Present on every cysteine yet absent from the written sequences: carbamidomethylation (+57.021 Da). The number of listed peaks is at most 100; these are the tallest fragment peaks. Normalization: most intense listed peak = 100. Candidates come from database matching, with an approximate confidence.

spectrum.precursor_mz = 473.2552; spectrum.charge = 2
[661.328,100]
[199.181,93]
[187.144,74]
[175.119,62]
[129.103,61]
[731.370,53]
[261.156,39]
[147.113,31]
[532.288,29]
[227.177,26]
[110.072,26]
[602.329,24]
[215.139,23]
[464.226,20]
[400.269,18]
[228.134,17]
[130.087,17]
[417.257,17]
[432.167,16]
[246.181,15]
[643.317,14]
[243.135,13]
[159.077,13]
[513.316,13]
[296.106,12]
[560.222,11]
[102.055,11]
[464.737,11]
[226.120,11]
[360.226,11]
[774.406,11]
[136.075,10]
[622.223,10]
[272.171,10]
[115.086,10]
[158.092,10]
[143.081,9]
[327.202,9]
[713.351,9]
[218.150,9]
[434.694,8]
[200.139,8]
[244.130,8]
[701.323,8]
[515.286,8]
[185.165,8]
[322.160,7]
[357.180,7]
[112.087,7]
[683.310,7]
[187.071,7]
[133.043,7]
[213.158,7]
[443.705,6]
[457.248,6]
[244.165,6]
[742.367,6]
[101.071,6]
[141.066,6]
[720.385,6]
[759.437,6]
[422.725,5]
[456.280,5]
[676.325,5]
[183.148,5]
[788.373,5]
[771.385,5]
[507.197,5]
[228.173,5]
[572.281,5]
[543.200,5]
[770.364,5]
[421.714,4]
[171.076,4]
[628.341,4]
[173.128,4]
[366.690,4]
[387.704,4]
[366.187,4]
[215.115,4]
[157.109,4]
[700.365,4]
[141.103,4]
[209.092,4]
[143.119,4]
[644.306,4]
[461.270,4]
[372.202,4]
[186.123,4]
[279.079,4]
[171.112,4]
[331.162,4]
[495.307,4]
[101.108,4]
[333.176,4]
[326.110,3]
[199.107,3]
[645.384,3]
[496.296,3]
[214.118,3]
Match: TLESDKPR
Assignment confidence: 0.99
Other candidates: n/a
Modified residues: none | Chemical formula: C39H68N12O15 | Monoisotopic mass: 944.4927 Da | Precursor mass error: +3.3 ppm | Backbone bonds with an ion: 7 of 7 | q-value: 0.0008 | Observed mass: 944.496 Da | Order not shown by the fragments: none
Explained peaks:
175.119 y1 +R
272.171 y2 +P
400.269 y3 +K
515.286 y4 +D
602.329 y5 +S
731.370 y6 +E
366.187 y6 2+
422.725 y7 2+ +L
215.139 b2 +TL
771.385 b7
157.109 y1-H2O
158.092 y1-NH3
713.351 y6-H2O
357.180 y6-H2O 2+
187.144 a2
464.737 parent-NH3 2+
331.162 int(SDK)
101.108 K immonium
102.055 E immonium
112.087 R-NH3 immonium

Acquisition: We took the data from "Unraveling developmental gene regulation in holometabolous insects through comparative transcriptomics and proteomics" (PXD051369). The sample derives from Bombyx mori. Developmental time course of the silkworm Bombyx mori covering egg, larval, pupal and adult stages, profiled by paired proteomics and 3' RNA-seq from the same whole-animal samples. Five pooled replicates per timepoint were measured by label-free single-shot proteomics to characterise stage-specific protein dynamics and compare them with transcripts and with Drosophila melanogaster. Conditions of this sample: material: whole animal; time: pupa, day 3 post-pupation; stage: pupa. Protease for the digest: trypsin. Which instrument and fragmentation? Orbitrap Exploris 480 and HCD.